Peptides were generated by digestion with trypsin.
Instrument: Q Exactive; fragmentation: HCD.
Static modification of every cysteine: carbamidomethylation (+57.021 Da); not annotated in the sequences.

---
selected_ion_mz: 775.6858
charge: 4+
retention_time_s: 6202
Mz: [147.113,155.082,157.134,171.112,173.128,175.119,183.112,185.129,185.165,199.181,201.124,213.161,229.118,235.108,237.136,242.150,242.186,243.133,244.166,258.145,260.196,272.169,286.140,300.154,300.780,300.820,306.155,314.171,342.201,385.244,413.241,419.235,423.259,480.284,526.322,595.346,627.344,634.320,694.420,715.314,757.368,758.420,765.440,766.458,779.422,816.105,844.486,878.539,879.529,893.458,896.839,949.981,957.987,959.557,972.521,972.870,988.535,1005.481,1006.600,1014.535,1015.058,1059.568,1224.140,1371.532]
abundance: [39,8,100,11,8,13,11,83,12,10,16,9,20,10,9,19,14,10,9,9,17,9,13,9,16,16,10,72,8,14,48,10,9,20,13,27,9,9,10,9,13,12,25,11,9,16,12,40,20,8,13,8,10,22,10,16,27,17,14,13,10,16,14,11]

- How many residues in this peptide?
  Length: 27 residues.

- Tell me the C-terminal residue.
  The residue is lysine (K).

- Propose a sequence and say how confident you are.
  ALEVIKPAHILQEKEEQHQLAVTAYIK (high)

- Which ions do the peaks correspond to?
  [(147.113, "y1"), (260.196, "y2"), (423.259, "y3"), (595.346, "y5"), (694.420, "y6"), (765.440, "y7"), (878.539, "y8"), (1006.600, "y9"), (957.987, "y16^2"), (1014.535, "y17^2"), (816.105, "y21^3"), (972.521, "y25^3"), (185.129, "b2"), (314.171, "b3"), (413.241, "b4"), (526.322, "b5"), (959.557, "b9"), (480.284, "b9^2"), (242.186, "y2-H2O"), (627.344, "y11-H2O^2"), (157.134, "a2"), (385.244, "a4"), (171.112, "int. AV"), (173.128, "int. VT-CO"), (183.112, "int. VT-H2O"), (185.165, "int. VI-CO"), (201.124, "int. VT"), (213.161, "int. VI"), (229.118, "int. EV"), (235.108, "int. AY"), (242.150, "int. LQ"), (243.133, "int. LE"), (258.145, "int. EK"), (306.155, "int. PAH"), (342.201, "int. LEV")]

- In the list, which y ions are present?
  y1, y2, y3, y5, y6, y7, y8, y9, y16, y17, y21 and y25.

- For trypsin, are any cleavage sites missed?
  The enzyme failed to cut after K14, giving a count of 1.

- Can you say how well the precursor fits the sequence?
  We calculate m/z 775.6855, so the error is +0.4 ppm.

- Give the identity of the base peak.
  The signal at m/z 157.134 is annotated a2: the first 2 residues (AL), charge 1+, minus CO.